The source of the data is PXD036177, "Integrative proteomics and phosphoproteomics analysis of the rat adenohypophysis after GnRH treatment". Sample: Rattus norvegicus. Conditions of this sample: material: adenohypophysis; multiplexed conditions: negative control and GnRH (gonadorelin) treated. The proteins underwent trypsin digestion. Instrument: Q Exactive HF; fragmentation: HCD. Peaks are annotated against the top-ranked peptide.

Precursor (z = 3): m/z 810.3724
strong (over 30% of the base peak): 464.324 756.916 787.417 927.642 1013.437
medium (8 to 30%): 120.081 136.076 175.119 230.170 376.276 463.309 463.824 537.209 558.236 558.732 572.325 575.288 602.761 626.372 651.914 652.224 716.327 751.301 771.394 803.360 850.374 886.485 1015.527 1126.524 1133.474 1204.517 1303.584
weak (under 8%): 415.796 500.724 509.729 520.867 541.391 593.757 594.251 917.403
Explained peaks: 175.119: y1 +R, 537.209: y4 +SC[Carbamidomethyl]D, 751.301: y6 +VD, 850.374: y7 +V, 1013.437: y8 +Y, 1126.524: y9 +I, 716.327: b3 +[TMT6plex]-C[Carbamidomethyl]YY, 803.360: b4 +S, 917.403: b5 +N, 1133.474: b7 +TD, 1204.517: b8 +A, 1303.584: b9 +V, 136.076: immonium Y, 230.170: tag ion
Best match: [TMT6plex]-C[Carbamidomethyl]YYSNTDAVIYVVDSC[Carbamidomethyl]DR, probability 99%
Molecular formula: C101[13C]4H158N25[15N]O36S2
Calculated monoisotopic mass: 2428.0878 Da
Precursor mass error: +3.1 ppm
Matched intensity: 34%
Bonds covered: 11 of 17
Protein match: ADP-ribosylation factor-like protein 1 (Arl1, P61212)
Location: 80-97
Protein's organism: Rattus norvegicus
Residues the ladder does not order: C1-Y3, T6-D7, V13-D14, S15-D17